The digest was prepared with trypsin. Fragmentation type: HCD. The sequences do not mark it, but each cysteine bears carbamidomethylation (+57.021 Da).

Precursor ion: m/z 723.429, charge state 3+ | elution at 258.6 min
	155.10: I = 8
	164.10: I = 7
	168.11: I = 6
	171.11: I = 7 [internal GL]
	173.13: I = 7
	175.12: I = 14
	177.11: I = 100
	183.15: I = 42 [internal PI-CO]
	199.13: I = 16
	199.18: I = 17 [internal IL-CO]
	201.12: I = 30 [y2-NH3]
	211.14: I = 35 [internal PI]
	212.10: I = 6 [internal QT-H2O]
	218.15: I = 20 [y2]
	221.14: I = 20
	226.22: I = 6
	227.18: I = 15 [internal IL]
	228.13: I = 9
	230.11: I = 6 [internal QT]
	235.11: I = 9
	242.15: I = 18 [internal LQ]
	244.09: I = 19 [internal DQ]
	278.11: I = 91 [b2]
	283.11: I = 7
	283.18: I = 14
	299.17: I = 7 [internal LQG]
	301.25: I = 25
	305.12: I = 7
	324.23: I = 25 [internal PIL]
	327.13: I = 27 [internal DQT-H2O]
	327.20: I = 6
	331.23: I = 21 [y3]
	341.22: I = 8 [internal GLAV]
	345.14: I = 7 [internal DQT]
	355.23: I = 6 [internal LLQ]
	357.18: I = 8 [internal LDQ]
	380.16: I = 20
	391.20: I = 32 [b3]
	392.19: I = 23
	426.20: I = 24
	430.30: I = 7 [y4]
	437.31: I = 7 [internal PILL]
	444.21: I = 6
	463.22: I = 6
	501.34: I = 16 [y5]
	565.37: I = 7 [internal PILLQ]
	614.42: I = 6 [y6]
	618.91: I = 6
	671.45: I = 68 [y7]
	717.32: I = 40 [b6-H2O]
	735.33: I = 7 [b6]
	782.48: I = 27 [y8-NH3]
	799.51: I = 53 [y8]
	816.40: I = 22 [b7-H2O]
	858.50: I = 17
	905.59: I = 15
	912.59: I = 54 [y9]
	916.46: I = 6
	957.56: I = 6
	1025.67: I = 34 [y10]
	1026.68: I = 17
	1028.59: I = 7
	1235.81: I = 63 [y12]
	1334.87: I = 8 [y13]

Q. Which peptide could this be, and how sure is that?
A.
#1 (+43.01)-AYLDQTVVPILLQGLAVLAK [0.99]

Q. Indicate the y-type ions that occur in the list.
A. y2, y3, y4, y5, y6, y7, y8, y9, y10, y12 and y13.

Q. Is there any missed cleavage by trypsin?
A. No.

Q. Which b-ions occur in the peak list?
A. b2, b3 and b6.

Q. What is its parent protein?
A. Protein dpy-30 homolog (DPY30, Q9C005), residues 55 to 74.